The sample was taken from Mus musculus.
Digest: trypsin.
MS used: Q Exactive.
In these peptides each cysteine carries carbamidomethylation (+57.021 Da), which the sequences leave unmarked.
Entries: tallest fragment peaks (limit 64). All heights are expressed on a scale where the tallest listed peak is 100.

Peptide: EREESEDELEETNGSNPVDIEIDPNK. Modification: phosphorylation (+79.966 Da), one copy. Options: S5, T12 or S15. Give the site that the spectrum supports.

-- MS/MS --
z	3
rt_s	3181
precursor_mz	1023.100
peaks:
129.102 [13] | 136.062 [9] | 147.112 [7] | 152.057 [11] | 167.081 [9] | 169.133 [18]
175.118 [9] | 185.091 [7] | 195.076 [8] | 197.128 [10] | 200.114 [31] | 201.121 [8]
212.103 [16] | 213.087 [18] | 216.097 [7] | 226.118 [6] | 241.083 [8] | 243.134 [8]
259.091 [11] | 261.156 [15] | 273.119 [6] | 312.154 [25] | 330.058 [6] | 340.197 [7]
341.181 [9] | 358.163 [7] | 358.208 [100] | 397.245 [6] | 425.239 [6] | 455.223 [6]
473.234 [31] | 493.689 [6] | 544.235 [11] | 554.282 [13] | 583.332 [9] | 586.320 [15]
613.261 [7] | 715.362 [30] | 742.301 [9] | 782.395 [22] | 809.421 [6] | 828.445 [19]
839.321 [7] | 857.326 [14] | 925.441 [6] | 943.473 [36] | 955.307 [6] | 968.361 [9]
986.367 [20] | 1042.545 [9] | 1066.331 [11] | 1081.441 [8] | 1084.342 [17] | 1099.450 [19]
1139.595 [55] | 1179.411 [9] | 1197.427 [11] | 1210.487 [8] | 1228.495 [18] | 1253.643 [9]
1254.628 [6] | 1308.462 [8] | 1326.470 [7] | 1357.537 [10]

Ion(s) b8 at 1084.342, b9 at 1197.427 and b10 at 1326.470: match for S5, no match for T12. b8 at 1084.342, b9 at 1197.427 and b10 at 1326.470 can be explained by S5 but not by S15. S5 carries the modification: EREES(+79.97)EDELEETNGSNPVDIEIDPNK.

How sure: 0.99
Fragment ions:
y1-H2O 129.102
y1 147.112
internal-PV-CO 169.133
internal-DP-CO 185.091
internal-PV 197.128
internal-NP 212.103
internal-DP 213.087
internal-TN 216.097
internal-EE-H2O 241.083
internal-EL 243.134
internal-EE 259.091
y2 261.156
internal-TNG 273.119
internal-PVD 312.154
y3-H2O 340.197
y3-NH3 341.181
internal-DEL 358.163
y3 358.208
internal-PVDI 425.239
y4-H2O 455.223
y4 473.234
b8-H3PO4 2+ 493.689
b4 544.235
internal-PVDIE 554.282
y5 586.320
b5-H3PO4 613.261
y6 715.362
b6-H3PO4 742.301
y7 828.445
b7-H3PO4 857.326
y8 943.473
b7 955.307
b8-H3PO4 986.367
y9 1042.545
b8-H2O 1066.331
b8 1084.342
b9-H3PO4 1099.450
y10 1139.595
b9-H2O 1179.411
b9 1197.427
b10-H3PO4 1228.495
y11 1253.643
b10-H2O 1308.462
b10 1326.470
b11-H3PO4 1357.537